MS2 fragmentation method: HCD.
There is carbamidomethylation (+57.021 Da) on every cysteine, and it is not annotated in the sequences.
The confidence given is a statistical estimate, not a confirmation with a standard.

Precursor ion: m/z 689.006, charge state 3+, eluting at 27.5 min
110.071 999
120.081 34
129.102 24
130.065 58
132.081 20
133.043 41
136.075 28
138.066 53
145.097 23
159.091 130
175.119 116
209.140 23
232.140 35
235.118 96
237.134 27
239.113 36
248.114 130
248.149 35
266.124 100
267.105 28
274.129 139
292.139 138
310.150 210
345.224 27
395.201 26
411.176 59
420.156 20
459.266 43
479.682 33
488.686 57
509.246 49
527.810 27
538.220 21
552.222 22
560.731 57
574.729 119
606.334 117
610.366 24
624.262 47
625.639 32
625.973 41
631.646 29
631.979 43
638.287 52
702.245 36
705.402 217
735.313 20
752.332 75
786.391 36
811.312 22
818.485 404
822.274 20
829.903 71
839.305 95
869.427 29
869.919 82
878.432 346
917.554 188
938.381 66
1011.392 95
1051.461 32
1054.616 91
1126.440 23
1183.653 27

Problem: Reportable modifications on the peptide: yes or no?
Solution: Negative.

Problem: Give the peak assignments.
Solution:
m/z 110.071: Imm-H
m/z 120.081: Imm-F
m/z 133.043: Imm-C(cam)
m/z 145.097: a2
m/z 175.119: y1
m/z 209.140: int(HV-CO)
m/z 235.118: int(HP)
m/z 237.134: int(HV)
m/z 239.113: int(TH)
m/z 292.139: b3-H2O
m/z 310.150: b3
m/z 345.224: y3
m/z 459.266: y4
m/z 527.810: y9^2
m/z 574.729: b10^2
m/z 606.334: y5
m/z 624.262: b11^2
m/z 631.646: y16^3
m/z 631.979: y16^3+i
m/z 702.245: int(PSCNNE)
m/z 705.402: y6
m/z 786.391: y13^2
m/z 818.485: y7
m/z 829.903: y14^2
m/z 869.427: y15-H2O^2
m/z 869.919: y15-NH3^2
m/z 878.432: y15^2
m/z 917.554: y8
m/z 1011.392: b9
m/z 1054.616: y9
m/z 1183.653: y10

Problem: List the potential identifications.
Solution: ATHPSCNNEHVIVFNGIR
Match confidence: confident, 99%